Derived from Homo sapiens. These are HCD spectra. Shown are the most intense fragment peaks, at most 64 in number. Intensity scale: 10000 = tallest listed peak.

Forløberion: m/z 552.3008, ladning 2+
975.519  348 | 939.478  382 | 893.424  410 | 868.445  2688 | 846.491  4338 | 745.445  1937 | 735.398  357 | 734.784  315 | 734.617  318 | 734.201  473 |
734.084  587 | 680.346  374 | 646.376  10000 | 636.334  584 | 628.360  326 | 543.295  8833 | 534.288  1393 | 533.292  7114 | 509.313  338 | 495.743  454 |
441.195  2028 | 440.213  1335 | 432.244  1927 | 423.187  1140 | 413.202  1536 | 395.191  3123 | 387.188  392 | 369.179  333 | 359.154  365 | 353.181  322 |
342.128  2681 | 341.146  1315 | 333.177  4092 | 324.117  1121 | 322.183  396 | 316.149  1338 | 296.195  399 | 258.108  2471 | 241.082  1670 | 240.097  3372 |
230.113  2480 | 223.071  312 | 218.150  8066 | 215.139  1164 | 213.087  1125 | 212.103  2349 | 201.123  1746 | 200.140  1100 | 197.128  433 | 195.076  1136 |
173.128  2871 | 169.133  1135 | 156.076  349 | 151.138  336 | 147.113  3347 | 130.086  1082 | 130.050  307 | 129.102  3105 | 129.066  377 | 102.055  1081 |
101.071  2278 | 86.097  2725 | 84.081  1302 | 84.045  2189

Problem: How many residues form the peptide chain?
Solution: Number of residues: 10.

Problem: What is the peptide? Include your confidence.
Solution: {"QETVITVDAK": 0.99}

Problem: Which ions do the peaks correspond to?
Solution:
147.113,y1
218.150,y2
333.177,y3
432.244,y4
533.292,y5
646.376,y6
745.445,y7
846.491,y8
258.108,b2
359.154,b3
129.102,y1-H2O
130.086,y1-NH3
200.140,y2-H2O
201.123,y2-NH3
316.149,y3-NH3
628.360,y6-H2O
240.097,b2-H2O
241.082,b2-NH3
341.146,b3-H2O
342.128,b3-NH3
440.213,b4-H2O
441.195,b4-NH3
868.445,b8-H2O
939.478,b9-H2O
101.071,a1
230.113,a2
543.295,precursor-H2O²⁺
197.128,IT-H2O internal
215.139,IT internal
387.188,TVDA internal
84.045,imm E-H2O
84.081,imm K-NH3
86.097,imm L/I
102.055,imm E

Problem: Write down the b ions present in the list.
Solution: b2 and b3.